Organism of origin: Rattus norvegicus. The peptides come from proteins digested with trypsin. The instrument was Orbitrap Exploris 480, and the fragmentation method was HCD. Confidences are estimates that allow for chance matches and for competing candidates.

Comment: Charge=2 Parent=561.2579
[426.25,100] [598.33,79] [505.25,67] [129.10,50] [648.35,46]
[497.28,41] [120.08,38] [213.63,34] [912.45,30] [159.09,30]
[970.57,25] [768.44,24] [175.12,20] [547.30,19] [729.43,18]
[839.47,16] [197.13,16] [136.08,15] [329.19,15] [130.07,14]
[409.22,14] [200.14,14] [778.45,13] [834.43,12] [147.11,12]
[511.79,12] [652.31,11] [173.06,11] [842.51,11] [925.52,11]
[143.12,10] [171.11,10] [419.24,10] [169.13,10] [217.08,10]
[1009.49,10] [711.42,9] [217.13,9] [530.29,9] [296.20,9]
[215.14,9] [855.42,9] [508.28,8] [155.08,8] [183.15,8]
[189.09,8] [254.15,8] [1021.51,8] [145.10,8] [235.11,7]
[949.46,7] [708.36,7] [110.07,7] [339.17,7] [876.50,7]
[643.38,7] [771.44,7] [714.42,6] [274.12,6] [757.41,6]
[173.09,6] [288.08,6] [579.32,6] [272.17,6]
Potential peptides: {"GDDWTQMLR": 0.90}
Calculated monoisotopic mass: 1120.4971 Da; Matched intensity: 15%; Cleavages seen: 6 of 8; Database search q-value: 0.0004; Protein's organism: Rattus norvegicus; Stretches of unproven order: G1-D2, M7-L8
Assignments: y5 at 648.35, immonium W at 159.09, y1 at 175.12, y4 at 547.30, y6 at 834.43, b2 at 173.06, y3 at 419.24, y7 at 949.46, b3 at 288.08